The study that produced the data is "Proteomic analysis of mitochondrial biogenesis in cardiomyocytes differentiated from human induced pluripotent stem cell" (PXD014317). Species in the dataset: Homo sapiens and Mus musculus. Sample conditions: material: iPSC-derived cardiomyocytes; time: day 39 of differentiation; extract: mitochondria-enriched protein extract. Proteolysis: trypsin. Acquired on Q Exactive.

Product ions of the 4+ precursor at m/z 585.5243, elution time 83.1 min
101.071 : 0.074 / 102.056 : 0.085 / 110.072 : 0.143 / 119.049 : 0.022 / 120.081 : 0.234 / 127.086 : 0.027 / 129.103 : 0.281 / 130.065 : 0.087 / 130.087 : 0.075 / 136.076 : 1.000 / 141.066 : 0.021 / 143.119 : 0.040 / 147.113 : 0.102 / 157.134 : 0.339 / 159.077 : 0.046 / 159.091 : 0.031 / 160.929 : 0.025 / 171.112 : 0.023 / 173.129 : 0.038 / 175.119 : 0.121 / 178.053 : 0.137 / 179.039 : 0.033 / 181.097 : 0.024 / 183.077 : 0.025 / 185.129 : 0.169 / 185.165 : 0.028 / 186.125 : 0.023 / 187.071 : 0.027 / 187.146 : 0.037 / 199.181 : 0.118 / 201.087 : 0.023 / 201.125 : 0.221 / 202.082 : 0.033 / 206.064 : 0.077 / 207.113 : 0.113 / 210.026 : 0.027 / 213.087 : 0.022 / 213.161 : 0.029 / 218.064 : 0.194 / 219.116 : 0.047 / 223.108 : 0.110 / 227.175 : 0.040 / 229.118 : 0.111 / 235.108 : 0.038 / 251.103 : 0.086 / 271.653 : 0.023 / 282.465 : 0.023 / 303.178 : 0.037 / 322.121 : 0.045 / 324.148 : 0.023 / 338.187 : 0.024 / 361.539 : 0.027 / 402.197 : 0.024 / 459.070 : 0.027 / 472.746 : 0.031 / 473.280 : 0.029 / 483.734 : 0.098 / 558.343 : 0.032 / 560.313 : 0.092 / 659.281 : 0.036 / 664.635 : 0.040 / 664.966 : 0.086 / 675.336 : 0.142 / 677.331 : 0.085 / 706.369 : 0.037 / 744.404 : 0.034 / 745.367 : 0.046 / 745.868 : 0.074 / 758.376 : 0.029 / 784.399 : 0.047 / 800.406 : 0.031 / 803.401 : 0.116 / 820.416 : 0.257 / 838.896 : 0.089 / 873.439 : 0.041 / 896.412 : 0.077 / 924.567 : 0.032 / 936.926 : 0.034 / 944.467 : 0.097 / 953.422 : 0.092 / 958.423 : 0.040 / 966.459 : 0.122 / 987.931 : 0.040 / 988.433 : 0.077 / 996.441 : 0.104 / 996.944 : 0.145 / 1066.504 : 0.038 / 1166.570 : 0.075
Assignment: LAYSNDGEHWTVYQDEKQR, probability 0.99
Modifications: none
Molecular formula: C102H147N29O35
Matched intensity: 45%
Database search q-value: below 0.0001
Measured neutral mass: 2338.068 Da
Residues whose order the peaks leave open: L1-A2, S4-E8, H9-W10, T11-V12, E16-K17
Ion assignments: 136.076 = Imm-Y, 157.134 = a2+, 185.129 = b2+, 996.944 = y16++ M+1, 110.072 = Imm-H, 675.336 = y5+, 966.459 = y7+, 175.119 = y1+, 803.401 = y6+, 996.441 = y16++, 483.734 = y7++, 560.313 = y4+, 664.966 = y16+++ M+1, 102.056 = Imm-E, 988.433 = y16-NH3++ M+1, 1166.570 = y9+, 745.868 = y11++ M+1, 101.071 = Imm-Q, 745.367 = y11++, 664.635 = y16+++, 987.931 = y16-NH3++, 303.178 = y2+, 159.091 = Imm-W, 402.197 = y6++, 271.653 = y4-H2O++